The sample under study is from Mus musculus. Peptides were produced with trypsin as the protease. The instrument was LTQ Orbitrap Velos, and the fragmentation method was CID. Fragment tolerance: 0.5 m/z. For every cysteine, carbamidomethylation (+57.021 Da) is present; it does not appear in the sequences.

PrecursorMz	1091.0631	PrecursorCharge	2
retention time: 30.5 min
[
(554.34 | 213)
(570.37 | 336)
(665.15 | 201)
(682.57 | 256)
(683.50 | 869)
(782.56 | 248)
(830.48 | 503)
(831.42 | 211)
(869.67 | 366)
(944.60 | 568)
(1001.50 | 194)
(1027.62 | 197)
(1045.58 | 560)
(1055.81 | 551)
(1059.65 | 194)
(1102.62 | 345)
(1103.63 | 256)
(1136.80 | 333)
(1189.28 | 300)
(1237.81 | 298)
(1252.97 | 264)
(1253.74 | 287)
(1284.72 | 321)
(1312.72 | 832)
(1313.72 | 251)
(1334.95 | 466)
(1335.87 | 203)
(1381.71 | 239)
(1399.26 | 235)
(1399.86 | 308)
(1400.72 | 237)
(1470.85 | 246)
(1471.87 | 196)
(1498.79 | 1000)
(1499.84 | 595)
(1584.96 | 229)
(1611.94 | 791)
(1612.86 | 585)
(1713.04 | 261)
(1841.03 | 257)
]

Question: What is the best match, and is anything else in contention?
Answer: R[+10.0083]EEEEFNTGPLSVLTQSVK[+8.0142] (almost certain, 99%)

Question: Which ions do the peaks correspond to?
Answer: 570.37 y5, 683.50 y6, 782.56 y7, 869.67 y8, 1136.80 y11, 1237.81 y12, 554.34 b4, 830.48 b6, 944.60 b7, 1045.58 b8, 1102.62 b9, 1312.72 b11, 1399.86 b12, 1498.79 b13, 1611.94 b14, 1713.04 b15, 1841.03 b16, 1027.62 b8-H2O, 1381.71 b12-H2O, 1470.85 a13, 831.42 b6 13C, 1103.63 b9 13C, 1313.72 b11 13C, 1400.72 b12 13C, 1499.84 b13 13C, 1612.86 b14 13C

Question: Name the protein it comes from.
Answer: Small nuclear ribonucleoprotein Sm D2 (Snrpd2, P62317), residues 19 to 37.

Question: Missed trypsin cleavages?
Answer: No, none.

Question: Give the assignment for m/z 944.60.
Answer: m/z 944.60 is identified as b7, representing the first 7 residues (REEEEFN), charge 1+.